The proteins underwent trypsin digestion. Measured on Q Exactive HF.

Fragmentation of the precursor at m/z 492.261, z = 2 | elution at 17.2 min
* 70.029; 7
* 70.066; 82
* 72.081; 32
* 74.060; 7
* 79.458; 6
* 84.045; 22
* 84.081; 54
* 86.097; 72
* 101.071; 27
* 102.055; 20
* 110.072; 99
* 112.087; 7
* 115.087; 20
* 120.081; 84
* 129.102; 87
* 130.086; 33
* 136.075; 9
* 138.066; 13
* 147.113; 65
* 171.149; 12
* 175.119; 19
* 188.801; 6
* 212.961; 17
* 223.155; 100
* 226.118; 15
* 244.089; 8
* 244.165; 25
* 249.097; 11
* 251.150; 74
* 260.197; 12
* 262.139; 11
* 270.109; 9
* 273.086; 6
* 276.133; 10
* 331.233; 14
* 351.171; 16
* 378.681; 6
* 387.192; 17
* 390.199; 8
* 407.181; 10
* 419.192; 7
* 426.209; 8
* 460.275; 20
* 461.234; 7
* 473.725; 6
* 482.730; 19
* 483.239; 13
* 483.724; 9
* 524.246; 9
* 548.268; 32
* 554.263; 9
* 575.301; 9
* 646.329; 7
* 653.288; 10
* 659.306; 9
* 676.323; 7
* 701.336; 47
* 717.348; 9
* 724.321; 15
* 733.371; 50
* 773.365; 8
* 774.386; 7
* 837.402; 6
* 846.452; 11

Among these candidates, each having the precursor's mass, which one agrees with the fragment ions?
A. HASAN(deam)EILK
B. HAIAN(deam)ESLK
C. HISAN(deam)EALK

Best fit: C

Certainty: 99%
Labelled peaks: 223.155 a2, 110.072 imm. H, 129.102 y1-H2O, 251.150 b2, 86.097 imm. L/I, 147.113 y1, 84.081 imm. K-NH3, 733.371 y7, 130.086 y1-NH3, 84.045 imm. E-H2O, 460.275 y4, 102.055 imm. E, 724.321 b7, 331.233 y3, 260.197 y2, 846.452 y8, 653.288 b6, 575.301 y5, 524.246 b5, 837.402 b8